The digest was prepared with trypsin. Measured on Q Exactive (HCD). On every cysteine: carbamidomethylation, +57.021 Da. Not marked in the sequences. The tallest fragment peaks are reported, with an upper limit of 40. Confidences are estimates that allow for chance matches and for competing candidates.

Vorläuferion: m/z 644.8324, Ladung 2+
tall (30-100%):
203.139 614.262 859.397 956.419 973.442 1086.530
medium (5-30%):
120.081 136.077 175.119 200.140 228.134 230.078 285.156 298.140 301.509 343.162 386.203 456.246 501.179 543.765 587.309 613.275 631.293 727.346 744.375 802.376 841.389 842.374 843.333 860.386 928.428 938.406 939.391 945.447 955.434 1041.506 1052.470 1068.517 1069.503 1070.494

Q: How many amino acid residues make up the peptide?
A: The peptide is 13 residues long.

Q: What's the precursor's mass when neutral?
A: First m/z − 1.00728, then × 2: 1287.650 Da.

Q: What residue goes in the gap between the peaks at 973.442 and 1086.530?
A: gap=113.088; residue=leucine or isoleucine (L/I); residue mass=113.084

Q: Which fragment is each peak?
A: int(NI-CO) = 200.140; y2 = 203.139; int(NI) = 228.134; int(DN) = 230.078; b3 = 285.156; int(LDN) = 343.162; b4 = 386.203; int(LDNI) = 456.246; b7-H2O = 613.275; b7-NH3 = 614.262; b7 = 631.293; b8-NH3 = 727.346; b8 = 744.375; b9-H2O = 841.389; b9-NH3 = 842.374; b9 = 859.397; a10 = 945.447; b10-H2O = 955.434; b10-NH3 = 956.419; b10 = 973.442; b11-H2O = 1068.517; b11-NH3 = 1069.503; b11 = 1086.530

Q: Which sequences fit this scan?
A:
#1 IGNTGGMLDNILA	99%

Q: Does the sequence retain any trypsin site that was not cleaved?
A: Zero missed sites.